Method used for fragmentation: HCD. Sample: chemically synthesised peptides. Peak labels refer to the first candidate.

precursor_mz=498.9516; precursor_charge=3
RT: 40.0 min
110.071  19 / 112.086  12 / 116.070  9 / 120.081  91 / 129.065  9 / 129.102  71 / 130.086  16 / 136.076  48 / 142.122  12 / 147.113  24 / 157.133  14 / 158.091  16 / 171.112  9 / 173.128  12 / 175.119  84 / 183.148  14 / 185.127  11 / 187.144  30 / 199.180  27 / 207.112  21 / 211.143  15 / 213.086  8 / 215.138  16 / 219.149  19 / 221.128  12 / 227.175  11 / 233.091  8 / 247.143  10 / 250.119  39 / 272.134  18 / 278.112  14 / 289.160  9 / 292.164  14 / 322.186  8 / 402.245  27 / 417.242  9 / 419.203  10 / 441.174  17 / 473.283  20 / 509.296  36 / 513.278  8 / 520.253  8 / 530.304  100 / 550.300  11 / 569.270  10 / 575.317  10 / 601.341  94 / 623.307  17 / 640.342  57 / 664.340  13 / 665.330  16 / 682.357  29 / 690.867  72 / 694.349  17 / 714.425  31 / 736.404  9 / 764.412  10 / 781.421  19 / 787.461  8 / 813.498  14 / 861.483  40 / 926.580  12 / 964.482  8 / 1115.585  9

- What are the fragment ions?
  y1 175.119, y2 289.160, y3 402.245, y4 473.283, y5 530.304, y6 601.341, y7 714.425, y8 813.498, y9 926.580, b2 278.112, b3 441.174, b4 569.270, b5 682.357, b6 781.421, y1-NH3 158.091, y2-NH3 272.134, y5-NH3 513.278, b5-H2O 664.340, b5-NH3 665.330, a2 250.119, int(AG) 129.065, int(IA-CO) 157.133, int(IA) 185.127, int(YK) 292.164, imm R-NH3 112.086, imm Y 136.076

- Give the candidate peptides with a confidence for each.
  {"NYYKLVIAGALNR": "99%"}

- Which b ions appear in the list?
  b2, b3, b4, b5 and b6.

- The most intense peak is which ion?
  It is y5 at m/z 530.304: the last 5 residues (GALNR), charge 1+.